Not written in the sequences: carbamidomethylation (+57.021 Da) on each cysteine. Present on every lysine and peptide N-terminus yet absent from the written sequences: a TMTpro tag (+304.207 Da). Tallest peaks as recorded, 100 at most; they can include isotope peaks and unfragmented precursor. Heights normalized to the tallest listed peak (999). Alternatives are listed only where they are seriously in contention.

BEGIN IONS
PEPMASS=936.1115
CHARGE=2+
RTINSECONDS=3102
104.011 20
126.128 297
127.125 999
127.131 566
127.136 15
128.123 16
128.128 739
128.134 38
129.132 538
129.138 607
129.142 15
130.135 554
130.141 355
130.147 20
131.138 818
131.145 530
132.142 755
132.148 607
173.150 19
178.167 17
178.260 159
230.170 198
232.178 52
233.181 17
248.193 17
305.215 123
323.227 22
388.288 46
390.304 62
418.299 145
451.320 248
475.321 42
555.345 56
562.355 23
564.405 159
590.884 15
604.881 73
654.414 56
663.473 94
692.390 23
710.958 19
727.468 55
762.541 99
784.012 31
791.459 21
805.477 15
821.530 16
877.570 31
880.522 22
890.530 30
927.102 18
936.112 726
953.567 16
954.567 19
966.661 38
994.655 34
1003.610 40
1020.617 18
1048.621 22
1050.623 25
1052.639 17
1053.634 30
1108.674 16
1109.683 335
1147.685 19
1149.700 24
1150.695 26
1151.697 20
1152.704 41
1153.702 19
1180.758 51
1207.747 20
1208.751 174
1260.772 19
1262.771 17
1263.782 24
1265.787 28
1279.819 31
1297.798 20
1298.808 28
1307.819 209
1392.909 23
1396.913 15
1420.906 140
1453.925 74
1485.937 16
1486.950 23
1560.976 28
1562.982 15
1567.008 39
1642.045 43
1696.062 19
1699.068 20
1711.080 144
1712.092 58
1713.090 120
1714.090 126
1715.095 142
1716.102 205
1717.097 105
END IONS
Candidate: LGSKDVVIK, 99%
Modifications: only the fixed ones
Calculated mass: 1870.2073 Da
Mass error: +0.6 ppm
Cleavages seen: 8 of 8
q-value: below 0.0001
Source protein: Succinate--CoA ligase [ADP-forming] subunit beta, mitochondrial (Sucla2, Q9Z2I9)
Residues: 90-98
Measured neutral mass: 1870.208 Da
Fragment ions: 126.128 (tag reporter) | 127.125 (tag reporter) | 127.131 (tag reporter) | 127.136 (tag reporter) | 128.123 (tag reporter) | 128.128 (tag reporter) | 128.134 (tag reporter) | 129.132 (tag reporter) | 129.138 (tag reporter) | 129.142 (tag reporter) | 130.135 (tag reporter) | 130.141 (tag reporter) | 130.147 (tag reporter) | 131.138 (tag reporter) | 131.145 (tag reporter) | 132.142 (tag reporter) | 132.148 (tag reporter) | 305.215 (intact tag) | 390.304 (a1) | 418.299 (b1) | 451.320 (y1) | 475.321 (b2) | 555.345 (b5++) | 562.355 (b3) | 564.405 (y2) | 604.881 (b6++) | 654.414 (b7++) | 663.473 (y3) | 692.390 (int GSKD) | 710.958 (b8++) | 727.468 (y8++) | 762.541 (y4) | 877.570 (y5) | 927.102 (precursor-H2O++) | 936.112 (precursor++) | 966.661 (a4) | 994.655 (b4) | 1109.683 (b5) | 1180.758 (a6) | 1208.751 (b6) | 1279.819 (a7) | 1307.819 (b7) | 1392.909 (a8) | 1396.913 (y7) | 1420.906 (b8) | 1453.925 (y8)

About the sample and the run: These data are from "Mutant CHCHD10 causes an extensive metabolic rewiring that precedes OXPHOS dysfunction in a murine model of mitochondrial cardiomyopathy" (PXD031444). Sample: Mus musculus. The sample: material: heart. The enzyme used for digestion was trypsin. MS2 spectra: HCD, acquired on Orbitrap Fusion Lumos.